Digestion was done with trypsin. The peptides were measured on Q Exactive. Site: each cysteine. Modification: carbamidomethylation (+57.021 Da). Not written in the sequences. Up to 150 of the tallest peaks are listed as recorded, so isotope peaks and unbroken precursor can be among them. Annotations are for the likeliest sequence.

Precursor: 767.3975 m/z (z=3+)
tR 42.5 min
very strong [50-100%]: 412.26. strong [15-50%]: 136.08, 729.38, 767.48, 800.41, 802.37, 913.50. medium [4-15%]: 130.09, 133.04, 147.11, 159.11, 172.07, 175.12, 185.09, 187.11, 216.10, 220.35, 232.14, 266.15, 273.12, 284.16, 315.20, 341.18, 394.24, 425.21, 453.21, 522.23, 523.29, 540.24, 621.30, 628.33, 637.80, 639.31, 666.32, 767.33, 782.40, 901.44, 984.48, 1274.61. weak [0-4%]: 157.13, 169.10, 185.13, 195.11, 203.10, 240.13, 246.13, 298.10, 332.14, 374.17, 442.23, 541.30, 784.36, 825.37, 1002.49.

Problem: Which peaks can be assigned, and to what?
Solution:
* 147.11 = y(1)
* 315.20 = y(3)
* 412.26 = y(4)
* 541.30 = y(5)
* 628.33 = y(6)
* 729.38 = y(7)
* 800.41 = y(8)
* 913.50 = y(9)
* 453.21 = b(4)
* 540.24 = b(5)
* 639.31 = b(6)
* 802.37 = b(7)
* 901.44 = b(8)
* 1002.49 = b(9)
* 1274.61 = b(12)
* 637.80 = b(12)²⁺
* 130.09 = y(1)-NH3
* 394.24 = y(4)-H2O
* 523.29 = y(5)-H2O
* 782.40 = y(8)-H2O
* 522.23 = b(5)-H2O
* 621.30 = b(6)-H2O
* 784.36 = b(7)-H2O
* 984.48 = b(9)-H2O
* 425.21 = a(4)
* 157.13 = IA-CO internal
* 159.11 = SV-CO internal
* 169.10 = PA internal
* 172.07 = NG internal
* 185.09 = TT-H2O internal
* 185.13 = IA internal
* 187.11 = SV internal
* 195.11 = PP internal
* 203.10 = TT internal
* 216.10 = TN internal
* 266.15 = PPA internal
* 273.12 = TNG internal
* 374.17 = TTNG internal
* 136.08 = immonium Y

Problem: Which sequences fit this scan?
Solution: SDIHSVYVTTNGIIATSEPPAK (0.99)

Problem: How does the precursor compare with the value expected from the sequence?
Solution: The mass error is +0.5 ppm, as the calculated m/z is 767.3971.

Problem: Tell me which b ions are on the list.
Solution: b4, b5, b6, b7, b8, b9 and b12.